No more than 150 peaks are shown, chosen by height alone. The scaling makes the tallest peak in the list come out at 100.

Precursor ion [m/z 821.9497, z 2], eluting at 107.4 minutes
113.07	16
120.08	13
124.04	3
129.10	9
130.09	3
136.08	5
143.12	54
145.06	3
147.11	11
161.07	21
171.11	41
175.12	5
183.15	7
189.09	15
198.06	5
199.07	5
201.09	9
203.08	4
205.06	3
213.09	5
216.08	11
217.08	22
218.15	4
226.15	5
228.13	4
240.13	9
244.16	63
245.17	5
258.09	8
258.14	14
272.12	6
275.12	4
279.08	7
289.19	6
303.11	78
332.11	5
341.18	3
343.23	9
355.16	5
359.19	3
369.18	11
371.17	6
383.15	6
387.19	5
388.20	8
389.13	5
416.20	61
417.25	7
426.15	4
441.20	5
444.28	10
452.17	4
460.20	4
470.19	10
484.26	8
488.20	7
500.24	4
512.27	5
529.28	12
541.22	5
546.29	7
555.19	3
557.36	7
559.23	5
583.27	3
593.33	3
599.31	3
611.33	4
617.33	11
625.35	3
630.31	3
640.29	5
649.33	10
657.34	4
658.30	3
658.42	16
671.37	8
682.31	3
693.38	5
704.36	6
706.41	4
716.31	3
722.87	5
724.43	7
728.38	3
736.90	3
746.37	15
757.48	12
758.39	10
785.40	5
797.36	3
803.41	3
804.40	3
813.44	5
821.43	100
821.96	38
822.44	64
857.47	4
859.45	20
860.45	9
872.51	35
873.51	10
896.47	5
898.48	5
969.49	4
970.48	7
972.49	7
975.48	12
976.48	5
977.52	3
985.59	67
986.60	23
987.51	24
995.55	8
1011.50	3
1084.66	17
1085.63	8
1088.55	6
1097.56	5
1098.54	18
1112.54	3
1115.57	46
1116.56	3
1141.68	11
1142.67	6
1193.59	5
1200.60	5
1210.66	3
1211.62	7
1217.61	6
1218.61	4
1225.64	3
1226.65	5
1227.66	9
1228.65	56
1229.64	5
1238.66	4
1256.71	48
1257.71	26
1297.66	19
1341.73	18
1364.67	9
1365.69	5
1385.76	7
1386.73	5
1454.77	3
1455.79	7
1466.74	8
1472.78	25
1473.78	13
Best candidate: AVSEN[Deamidated]GVLDVTLTVPK
Certainty: 0.99
Chemical formula: C72H123N17O26; Monoisotopic mass: 1641.8825 Da; Precursor mass error: +1.4 ppm; Bond coverage: 14 of 15; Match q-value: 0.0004; Observed mass: 1641.885 Da
Peak annotations: [(147.11, "y1"), (244.16, "y2"), (343.23, "y3"), (444.28, "y4"), (557.36, "y5"), (658.42, "y6"), (757.48, "y7"), (872.51, "y8"), (985.59, "y9"), (1084.66, "y10"), (1141.68, "y11"), (1256.71, "y12"), (693.38, "y13++"), (1472.78, "y14"), (736.90, "y14++"), (171.11, "b2"), (258.14, "b3"), (387.19, "b4"), (559.23, "b6"), (658.30, "b7"), (129.10, "y1-H2O"), (130.09, "y1-NH3"), (226.15, "y2-H2O"), (1454.77, "y14-H2O"), (728.38, "y14-NH3++"), (240.13, "b3-H2O"), (369.18, "b4-H2O"), (541.22, "b6-H2O"), (640.29, "b7-H2O"), (143.12, "a2"), (359.19, "a4"), (630.31, "a7"), (813.44, "parent-NH3++"), (272.12, "int(N[Deamidated]GV)"), (332.11, "int(SEN[Deamidated])"), (389.13, "int(SEN[Deamidated]G)"), (245.17, "y2 iso1"), (873.51, "y8 iso1"), (986.60, "y9 iso1"), (1257.71, "y12 iso1"), (1473.78, "y14 iso1")]

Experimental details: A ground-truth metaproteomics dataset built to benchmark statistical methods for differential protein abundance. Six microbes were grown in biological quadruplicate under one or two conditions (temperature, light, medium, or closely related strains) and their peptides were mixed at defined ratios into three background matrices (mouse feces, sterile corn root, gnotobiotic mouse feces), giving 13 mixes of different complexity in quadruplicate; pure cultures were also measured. Digestion was done with trypsin. These are HCD spectra acquired on Orbitrap Exploris 480.